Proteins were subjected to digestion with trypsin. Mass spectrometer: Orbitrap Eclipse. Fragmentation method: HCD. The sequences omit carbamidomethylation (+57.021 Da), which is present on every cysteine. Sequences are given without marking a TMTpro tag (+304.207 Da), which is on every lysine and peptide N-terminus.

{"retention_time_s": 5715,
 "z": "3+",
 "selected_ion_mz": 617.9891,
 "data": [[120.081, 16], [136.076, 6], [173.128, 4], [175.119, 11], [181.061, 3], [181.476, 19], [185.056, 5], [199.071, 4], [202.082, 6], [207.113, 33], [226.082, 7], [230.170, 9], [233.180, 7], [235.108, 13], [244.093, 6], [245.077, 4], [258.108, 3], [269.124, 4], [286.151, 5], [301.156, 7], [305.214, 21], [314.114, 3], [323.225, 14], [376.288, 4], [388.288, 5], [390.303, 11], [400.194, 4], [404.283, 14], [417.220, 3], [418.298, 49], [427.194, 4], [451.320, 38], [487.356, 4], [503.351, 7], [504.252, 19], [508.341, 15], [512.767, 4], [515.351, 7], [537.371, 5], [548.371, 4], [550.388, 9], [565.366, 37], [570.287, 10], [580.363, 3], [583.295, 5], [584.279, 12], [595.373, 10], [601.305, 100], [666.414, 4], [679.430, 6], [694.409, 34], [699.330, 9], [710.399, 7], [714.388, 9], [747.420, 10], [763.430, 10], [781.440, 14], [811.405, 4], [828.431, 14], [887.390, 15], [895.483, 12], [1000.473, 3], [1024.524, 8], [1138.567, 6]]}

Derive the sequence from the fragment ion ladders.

The 3+ precursor at m/z 617.9891 corresponds to a neutral mass of 1850.945 Da.

y ladder as read from the C-terminus, with water plus a proton (19.018) as the base:
y1 175.119: +156.101 = R
y3 417.220: +242.101 = possibly N + Q
y4 504.252: +87.032 = S
y5 601.305: +97.053 = P
y6 714.388: +113.083 = L/I
y7 828.431: +114.043 = N
What is left from the last y ion to MH+: 1023.52 = a gap, not read here

b series, read from the N-terminus, starting from a proton (1.007):
b1 418.298: +417.291 = L/I with the terminal +304.21
b2 565.366: +147.068 = F
b3 694.409: +129.043 = E
b4 781.440: +87.031 = S
b5 895.483: +114.043 = N
b6 1024.524: +129.041 = E
b7 1138.567: +114.043 = N

Partial sequence: LFESNENLPS<242.101>R. L stands for leucine or isoleucine, which have the same mass.

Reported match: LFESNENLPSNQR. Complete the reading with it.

NQ accounts for the 242.101 gap (calc. 242.102).
Calculated mass 1850.945 Da; observed 1850.945 Da.

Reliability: 0.99
Interpreted peaks: 175.12 y1 +R, 417.22 y3 +NQ, 504.25 y4 +S, 601.31 y5 +P, 301.16 y5²⁺, 714.39 y6 +L, 828.43 y7 +N, 418.30 b1 +L, 565.37 b2 +F, 694.41 b3 +E, 781.44 b4 +S, 895.48 b5 +N, 1024.52 b6 +E, 1138.57 b7 +N, 286.15 y2-NH3, 400.19 y3-NH3, 583.30 y5-H2O, 584.28 y5-NH3, 811.41 y7-NH3, 763.43 b4-H2O, 390.30 a1, 537.37 a2, 666.41 a3, 202.08 internal SN, 226.08 internal NE-H2O, 244.09 internal NE, 427.19 internal PSNQ, 120.08 imm. F, 305.21 intact tag